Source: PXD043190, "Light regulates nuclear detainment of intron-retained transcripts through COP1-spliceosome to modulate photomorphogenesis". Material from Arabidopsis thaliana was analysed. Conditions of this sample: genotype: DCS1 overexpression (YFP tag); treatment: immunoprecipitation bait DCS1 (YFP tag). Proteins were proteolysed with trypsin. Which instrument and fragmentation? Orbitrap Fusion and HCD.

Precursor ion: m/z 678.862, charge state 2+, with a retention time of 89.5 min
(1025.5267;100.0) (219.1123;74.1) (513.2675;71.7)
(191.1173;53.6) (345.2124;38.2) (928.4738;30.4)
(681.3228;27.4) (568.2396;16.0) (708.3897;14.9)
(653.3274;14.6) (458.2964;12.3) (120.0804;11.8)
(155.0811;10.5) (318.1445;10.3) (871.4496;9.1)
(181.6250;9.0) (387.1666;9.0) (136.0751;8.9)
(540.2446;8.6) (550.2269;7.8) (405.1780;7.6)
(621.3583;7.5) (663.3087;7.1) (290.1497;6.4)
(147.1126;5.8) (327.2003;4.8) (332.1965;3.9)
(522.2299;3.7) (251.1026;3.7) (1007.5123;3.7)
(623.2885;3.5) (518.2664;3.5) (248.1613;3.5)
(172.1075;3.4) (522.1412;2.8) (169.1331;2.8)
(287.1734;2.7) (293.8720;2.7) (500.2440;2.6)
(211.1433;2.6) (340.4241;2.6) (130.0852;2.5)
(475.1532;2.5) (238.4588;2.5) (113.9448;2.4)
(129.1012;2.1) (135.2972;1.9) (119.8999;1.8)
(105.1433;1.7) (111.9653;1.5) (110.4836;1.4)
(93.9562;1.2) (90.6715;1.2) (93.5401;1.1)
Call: AFIPGYSYLPTK
Estimated confidence: 99%
Chemical formula: C67H97N13O17
Monoisotopic mass: 1355.7125 Da
Explained intensity: 83%
Backbone bonds with an ion: 10 of 11
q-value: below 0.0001
Residues whose order the peaks leave open: A1-F2
Matched peaks: 120.0804 [imm F] | 129.1012 [y1-H2O] | 130.0852 [y1-NH3] | 136.0751 [imm Y] | 147.1126 [y1] | 155.0811 [PG internal] | 191.1173 [a2] | 211.1433 [IP internal] | 219.1123 [b2] | 248.1613 [y2] | 251.1026 [YS internal] | 318.1445 [PGY internal] | 327.2003 [y3-H2O] | 332.1965 [b3] | 345.2124 [y3] | 405.1780 [PGYS internal] | 458.2964 [y4] | 513.2675 [y9^2+] | 568.2396 [PGYSY internal] | 621.3583 [y5] | 681.3228 [PGYSYL internal] | 708.3897 [y6] | 871.4496 [y7] | 928.4738 [y8] | 1007.5123 [y9-H2O] | 1025.5267 [y9]